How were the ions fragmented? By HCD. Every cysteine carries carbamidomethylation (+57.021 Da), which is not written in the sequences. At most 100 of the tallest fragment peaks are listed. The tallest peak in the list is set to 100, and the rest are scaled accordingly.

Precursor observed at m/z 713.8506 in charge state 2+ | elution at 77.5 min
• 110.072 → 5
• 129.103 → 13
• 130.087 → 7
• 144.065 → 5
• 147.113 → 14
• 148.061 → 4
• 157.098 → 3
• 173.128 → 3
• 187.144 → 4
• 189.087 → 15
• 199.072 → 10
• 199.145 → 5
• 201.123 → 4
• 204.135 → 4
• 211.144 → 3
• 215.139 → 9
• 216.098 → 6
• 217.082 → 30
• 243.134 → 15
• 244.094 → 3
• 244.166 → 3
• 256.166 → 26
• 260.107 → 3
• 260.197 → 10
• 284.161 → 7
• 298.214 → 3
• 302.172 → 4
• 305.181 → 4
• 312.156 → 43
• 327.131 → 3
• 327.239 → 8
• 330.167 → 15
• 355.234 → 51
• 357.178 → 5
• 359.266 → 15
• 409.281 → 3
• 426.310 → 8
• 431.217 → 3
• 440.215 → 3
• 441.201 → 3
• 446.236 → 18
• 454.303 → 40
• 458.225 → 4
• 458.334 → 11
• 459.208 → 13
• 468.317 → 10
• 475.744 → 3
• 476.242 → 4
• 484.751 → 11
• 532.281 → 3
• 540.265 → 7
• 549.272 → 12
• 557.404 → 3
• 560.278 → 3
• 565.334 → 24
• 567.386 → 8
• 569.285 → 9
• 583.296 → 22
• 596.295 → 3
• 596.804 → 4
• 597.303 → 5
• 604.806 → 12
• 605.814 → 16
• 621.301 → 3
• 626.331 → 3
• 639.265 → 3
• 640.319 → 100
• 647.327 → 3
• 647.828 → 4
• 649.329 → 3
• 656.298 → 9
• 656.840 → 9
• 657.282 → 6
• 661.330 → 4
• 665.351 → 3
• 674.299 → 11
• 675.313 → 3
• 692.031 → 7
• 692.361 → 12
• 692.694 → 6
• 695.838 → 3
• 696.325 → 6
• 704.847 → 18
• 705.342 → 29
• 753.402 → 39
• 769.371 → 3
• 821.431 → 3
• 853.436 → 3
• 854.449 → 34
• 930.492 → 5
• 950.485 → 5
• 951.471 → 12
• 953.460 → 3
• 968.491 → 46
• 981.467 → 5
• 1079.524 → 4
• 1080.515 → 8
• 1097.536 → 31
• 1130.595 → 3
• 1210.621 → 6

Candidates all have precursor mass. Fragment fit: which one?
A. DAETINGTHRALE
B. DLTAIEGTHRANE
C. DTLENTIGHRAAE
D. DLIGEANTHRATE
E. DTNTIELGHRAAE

C.

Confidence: very strong
Matched peaks:
m/z 110.07: Imm-H
m/z 148.06: y1
m/z 187.14: int(TL-CO)
m/z 189.09: a2
m/z 199.07: b2-H2O
m/z 215.14: int(TL)
m/z 216.10: int(NT)
m/z 217.08: b2
m/z 243.13: int(LE)
m/z 244.09: int(EN)
m/z 302.17: a3
m/z 312.16: b3-H2O
m/z 330.17: b3
m/z 357.18: int(LEN)
m/z 431.22: a4
m/z 441.20: b4-H2O
m/z 446.24: y4
m/z 458.23: int(TLEN)
m/z 459.21: b4
m/z 475.74: y9-H2O(2+)
m/z 476.24: y9-NH3(2+)
m/z 484.75: y9(2+)
m/z 540.27: y10-H2O(2+)
m/z 549.27: y10(2+)
m/z 560.28: b10-H2O(2+)
m/z 569.29: b10(2+)
m/z 583.30: y5
m/z 596.30: b11-NH3(2+)
m/z 596.80: y11-H2O(2+)
m/z 597.30: y11-NH3(2+)
m/z 604.81: b11(2+)
m/z 605.81: y11(2+)
m/z 640.32: y6
m/z 647.33: y12-H2O(2+)
m/z 647.83: y12-NH3(2+)
m/z 674.30: b6
m/z 704.85: precursor-H2O(2+)
m/z 705.34: precursor-NH3(2+)
m/z 753.40: y7
m/z 769.37: b7-H2O
m/z 854.45: y8
m/z 950.49: y9-H2O
m/z 951.47: y9-NH3
m/z 968.49: y9
m/z 981.47: b9
m/z 1079.52: y10-H2O
m/z 1080.52: y10-NH3
m/z 1097.54: y10
m/z 1210.62: y11